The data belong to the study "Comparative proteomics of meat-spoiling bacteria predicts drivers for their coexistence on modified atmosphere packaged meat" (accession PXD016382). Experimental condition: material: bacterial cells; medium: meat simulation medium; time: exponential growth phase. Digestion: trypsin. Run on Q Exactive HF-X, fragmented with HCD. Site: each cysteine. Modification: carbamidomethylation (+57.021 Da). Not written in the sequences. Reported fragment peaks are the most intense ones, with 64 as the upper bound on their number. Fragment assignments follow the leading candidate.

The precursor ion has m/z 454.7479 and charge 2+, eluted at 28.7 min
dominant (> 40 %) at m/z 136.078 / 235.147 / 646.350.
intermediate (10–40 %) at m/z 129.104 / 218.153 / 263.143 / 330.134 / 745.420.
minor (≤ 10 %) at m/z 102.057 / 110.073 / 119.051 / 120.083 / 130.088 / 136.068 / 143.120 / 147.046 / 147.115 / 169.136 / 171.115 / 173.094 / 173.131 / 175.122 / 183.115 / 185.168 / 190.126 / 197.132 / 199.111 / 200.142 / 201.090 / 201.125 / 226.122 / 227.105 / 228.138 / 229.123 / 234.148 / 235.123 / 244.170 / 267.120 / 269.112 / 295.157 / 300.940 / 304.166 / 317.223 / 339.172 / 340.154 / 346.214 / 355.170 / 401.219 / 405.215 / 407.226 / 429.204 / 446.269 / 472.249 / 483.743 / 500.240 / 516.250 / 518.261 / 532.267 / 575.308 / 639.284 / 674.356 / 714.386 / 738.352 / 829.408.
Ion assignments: 147.115 (y1); 218.153 (y2); 317.223 (y3); 446.269 (y4); 575.308 (y5); 646.350 (y6); 745.420 (y7); 263.143 (b2); 129.104 (y1-18); 130.088 (y1-17); 200.142 (y2-18); 201.125 (y2-17); 235.147 (a2); 143.120 (internal VA-28); 171.115 (internal VA); 173.094 (internal AE-28); 201.090 (internal AE); 229.123 (internal EV); 330.134 (internal AEE); 429.204 (internal VAEE); 102.057 (immonium E); 136.078 (immonium Y)
Peptide candidates: {"YVAEEVAK": "99%"}
Chemical formula: C41H65N9O14
Mass error: +17.8 ppm
Matched intensity: 78%
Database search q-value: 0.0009
Source protein: TatD family deoxyribonuclease (CKN69_09080, A0A2R8A3G0)
Protein positions: 224-231
Residues whose order the peaks leave open: none